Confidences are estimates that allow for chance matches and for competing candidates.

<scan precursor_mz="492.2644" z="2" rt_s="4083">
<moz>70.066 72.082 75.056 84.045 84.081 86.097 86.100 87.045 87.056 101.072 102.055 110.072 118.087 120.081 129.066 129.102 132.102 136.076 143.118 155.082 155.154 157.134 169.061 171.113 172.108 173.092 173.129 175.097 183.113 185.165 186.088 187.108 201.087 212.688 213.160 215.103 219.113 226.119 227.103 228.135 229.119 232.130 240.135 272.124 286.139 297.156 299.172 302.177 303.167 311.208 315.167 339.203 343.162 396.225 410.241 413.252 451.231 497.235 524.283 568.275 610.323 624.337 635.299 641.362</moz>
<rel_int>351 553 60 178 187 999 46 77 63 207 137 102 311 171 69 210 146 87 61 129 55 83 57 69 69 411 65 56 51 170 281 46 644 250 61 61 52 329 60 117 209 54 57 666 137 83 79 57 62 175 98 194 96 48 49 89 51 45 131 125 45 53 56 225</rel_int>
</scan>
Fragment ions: {"y1": 118.087, "y3": 303.167, "y7": 641.362, "b2": 201.087, "b3": 272.124, "b4": 343.162, "b6": 497.235, "b7": 568.275, "y2-18": 228.135, "y2-17": 229.119, "y3-17": 286.139, "y7-17": 624.337, "a2": 173.092, "a4": 315.167, "GA internal": 129.066, "LG-28 internal": 143.118, "PG internal": 155.082, "LG internal": 171.113, "GQ internal": 186.088, "APG internal": 226.119, "AAP internal": 240.135, "AAPG internal": 297.156, "LGQ internal": 299.172, "PGAL internal": 339.203, "PGALG internal": 396.225, "PGALGQ internal": 524.283, "immonium P": 70.066, "immonium V": 72.082, "immonium E-18": 84.045, "immonium L/I": 86.097, "immonium Q": 101.072, "immonium E": 102.055}
Assignment: AEAAPGALGQV 99%
Mods: none; Chemical formula: C42H70N12O15; Precursor mass error: +6.0 ppm; Intensity explained: 71%; Bond coverage: 7 of 10; From protein: Microprocessor complex subunit DGCR8 (DGCR8, Q8WYQ5); Neutral mass: 982.514 Da

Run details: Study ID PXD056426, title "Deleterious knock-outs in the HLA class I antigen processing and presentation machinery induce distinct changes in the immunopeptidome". Sample: Homo sapiens. The analysis was done without digesting the sample with a protease. Fragmentation was carried out by HCD, with Q Exactive HF as the instrument.